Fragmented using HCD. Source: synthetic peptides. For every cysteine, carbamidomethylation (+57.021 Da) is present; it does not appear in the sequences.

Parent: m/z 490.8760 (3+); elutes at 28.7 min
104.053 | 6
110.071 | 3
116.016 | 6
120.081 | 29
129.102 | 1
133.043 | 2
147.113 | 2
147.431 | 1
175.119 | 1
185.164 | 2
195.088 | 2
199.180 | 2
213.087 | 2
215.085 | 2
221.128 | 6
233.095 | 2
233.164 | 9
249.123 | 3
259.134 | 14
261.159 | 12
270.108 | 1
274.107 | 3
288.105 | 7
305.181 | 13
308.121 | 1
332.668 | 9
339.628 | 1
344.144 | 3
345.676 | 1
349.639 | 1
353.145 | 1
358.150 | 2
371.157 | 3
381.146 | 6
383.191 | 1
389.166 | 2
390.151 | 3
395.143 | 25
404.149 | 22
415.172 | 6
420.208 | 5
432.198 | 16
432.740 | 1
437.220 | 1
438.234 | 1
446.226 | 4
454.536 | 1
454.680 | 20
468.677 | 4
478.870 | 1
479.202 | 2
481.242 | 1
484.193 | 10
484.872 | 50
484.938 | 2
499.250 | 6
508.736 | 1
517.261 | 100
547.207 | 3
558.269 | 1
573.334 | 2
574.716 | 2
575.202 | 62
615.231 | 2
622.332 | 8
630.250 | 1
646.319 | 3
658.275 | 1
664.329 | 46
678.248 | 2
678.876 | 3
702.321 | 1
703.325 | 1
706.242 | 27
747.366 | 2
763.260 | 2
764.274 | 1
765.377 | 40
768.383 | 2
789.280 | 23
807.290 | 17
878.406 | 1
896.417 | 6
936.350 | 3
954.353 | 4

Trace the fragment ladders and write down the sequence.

Precursor record: m/z 490.8760 | charge 3+ | neutral mass 1469.606 Da.

y ions: C-terminus first, starting mass water plus a proton (19.018):
y1 147.113: +128.095 = K
y3 305.181: +158.068 = a mass that would fit A + S, or G + T
y4 420.208: +115.027 = D
y5 517.261: +97.053 = P
y6 664.329: +147.068 = F
y7 765.377: +101.048 = T
y8 896.417: +131.040 = M
End of the y ladder to MH+: 574.20 = an unresolved gap

b series, N-terminal residue first, counted from a proton (1.007):
b2 195.088: +194.081 = a mass that would fit G + H
b3 358.150: +163.062 = Y
b4 415.172: +57.022 = G
b5 575.202: +160.030 = C(+57.02)
b6 706.242: +131.040 = M
b7 807.290: +101.048 = T
b8 954.353: +147.063 = F

From these steps alone: {194.081}YGCMTFPD{158.068}K.

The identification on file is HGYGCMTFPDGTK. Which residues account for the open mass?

HG accounts for the 194.081 gap (calc. 194.080).
GT accounts for the 158.068 gap (calc. 158.069).
The whole peptide comes to 1469.607 Da, against 1469.606 measured.

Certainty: almost certain, 99%
Matched peaks: 104.053 imm. M; 110.071 imm. H; 120.081 imm. F; 129.102 y1-H2O; 133.043 imm. C(cam); 147.113 y1; 195.088 b2; 213.087 internal-PD; 215.085 internal-MT-H2O; 221.128 internal-TF-CO; 233.095 internal-MT; 249.123 internal-TF; 259.134 y5²⁺; 270.108 internal-PDG; 288.105 b5²⁺; 305.181 y3; 332.668 y6²⁺; 358.150 b3; 371.157 internal-PDGT; 383.191 y7²⁺; 395.143 b7-H2O²⁺; 404.149 b7²⁺; 415.172 b4; 420.208 y4; 468.677 b8-H2O²⁺; 484.872 prec-H2O³⁺; 499.250 y5-H2O; 517.261 y5; 547.207 a5; 574.716 b10-H2O²⁺; 575.202 b5; 646.319 y6-H2O; 658.275 y12-H2O²⁺; 664.329 y6; 678.248 a6; 706.242 b6; 747.366 y7-H2O; 765.377 y7; 789.280 b7-H2O; 807.290 b7; 878.406 y8-H2O; 896.417 y8; 936.350 b8-H2O; 954.353 b8